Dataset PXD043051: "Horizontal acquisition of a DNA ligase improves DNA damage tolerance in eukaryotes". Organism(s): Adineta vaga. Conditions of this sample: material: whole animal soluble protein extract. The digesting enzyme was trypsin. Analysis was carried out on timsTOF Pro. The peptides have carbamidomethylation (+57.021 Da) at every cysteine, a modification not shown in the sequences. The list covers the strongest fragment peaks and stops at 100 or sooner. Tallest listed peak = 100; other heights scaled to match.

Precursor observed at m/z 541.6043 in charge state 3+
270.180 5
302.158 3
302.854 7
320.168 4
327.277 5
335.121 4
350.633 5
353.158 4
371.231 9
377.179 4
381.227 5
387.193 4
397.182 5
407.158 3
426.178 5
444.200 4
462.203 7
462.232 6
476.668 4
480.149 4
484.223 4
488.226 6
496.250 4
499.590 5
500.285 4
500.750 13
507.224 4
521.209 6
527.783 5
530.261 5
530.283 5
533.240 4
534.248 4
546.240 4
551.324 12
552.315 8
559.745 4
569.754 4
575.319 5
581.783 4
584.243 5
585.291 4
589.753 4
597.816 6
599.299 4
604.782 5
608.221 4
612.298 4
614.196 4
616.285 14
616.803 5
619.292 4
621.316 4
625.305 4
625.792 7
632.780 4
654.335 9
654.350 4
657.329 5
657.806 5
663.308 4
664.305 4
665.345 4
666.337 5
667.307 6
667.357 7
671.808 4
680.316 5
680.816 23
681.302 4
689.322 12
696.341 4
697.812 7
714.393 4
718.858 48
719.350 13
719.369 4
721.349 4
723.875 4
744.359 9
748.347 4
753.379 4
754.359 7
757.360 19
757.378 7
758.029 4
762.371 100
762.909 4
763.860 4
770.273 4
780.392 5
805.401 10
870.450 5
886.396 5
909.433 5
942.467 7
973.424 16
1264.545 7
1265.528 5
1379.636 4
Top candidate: VSELREENDYQLK 0.99
Modified residues: none
Elemental formula: C69H111N19O26
Error: -2.3 ppm
Share of listed intensity explained: 27%
Cleavages seen: 6 of 12
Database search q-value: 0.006
Neutral mass: 1621.791 Da
Order not shown by the fragments: L4-E6, N8-D9, Y10-K13
Peak identities:
371.231 → y3-NH3
407.158 → internal DYQ
551.324 → y4
654.335 → y10 2+
718.858 → y11 2+
762.371 → y12 2+
780.392 → y6
909.433 → y7